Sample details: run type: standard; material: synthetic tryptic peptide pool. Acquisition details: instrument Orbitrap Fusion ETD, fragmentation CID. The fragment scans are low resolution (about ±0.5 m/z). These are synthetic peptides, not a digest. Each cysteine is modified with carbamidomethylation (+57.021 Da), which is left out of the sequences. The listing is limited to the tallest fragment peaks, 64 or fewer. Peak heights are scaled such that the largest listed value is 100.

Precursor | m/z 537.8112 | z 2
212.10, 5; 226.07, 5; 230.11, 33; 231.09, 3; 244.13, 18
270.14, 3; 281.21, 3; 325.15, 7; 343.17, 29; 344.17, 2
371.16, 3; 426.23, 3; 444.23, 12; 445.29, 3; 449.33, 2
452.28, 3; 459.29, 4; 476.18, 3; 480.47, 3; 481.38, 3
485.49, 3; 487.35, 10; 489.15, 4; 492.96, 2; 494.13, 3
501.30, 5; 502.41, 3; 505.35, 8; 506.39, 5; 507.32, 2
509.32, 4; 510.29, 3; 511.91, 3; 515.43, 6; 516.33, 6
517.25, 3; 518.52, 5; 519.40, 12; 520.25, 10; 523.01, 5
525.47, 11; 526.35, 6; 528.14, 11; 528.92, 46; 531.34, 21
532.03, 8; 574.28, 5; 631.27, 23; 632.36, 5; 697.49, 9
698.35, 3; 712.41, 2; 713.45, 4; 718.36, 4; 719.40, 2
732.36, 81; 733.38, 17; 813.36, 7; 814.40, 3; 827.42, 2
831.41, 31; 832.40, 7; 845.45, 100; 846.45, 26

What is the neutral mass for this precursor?
First m/z − 1.00728, then × 2: 1073.608 Da.

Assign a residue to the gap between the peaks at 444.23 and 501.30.
The distance between the peaks is 57.07, which fits the residue mass of glycine (G), 57.02.

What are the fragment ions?
mz,ion
244.13,y2 +PK
574.28,y6
631.27,y7 +G
732.36,y8 +T
845.45,y9 +I
487.35,y10^2 +K
230.11,b2 +TK
444.23,b4 +IT
501.30,b5 +G
831.41,b9
226.07,y2-H2O
827.42,y9-H2O
212.10,b2-H2O
426.23,b4-H2O
813.36,b9-H2O
343.17,y3 or b3
528.92,parent-H2O^2
445.29,b4+i
632.36,y7+i
733.38,y8+i
832.40,b9+i
846.45,y9+i

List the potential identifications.
- TKITGGSSVPK	99%

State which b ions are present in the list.
b2, b4, b5 and b9.

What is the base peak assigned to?
m/z 845.45 is labelled y9, which refers to the last 9 residues (ITGGSSVPK), charge 1+.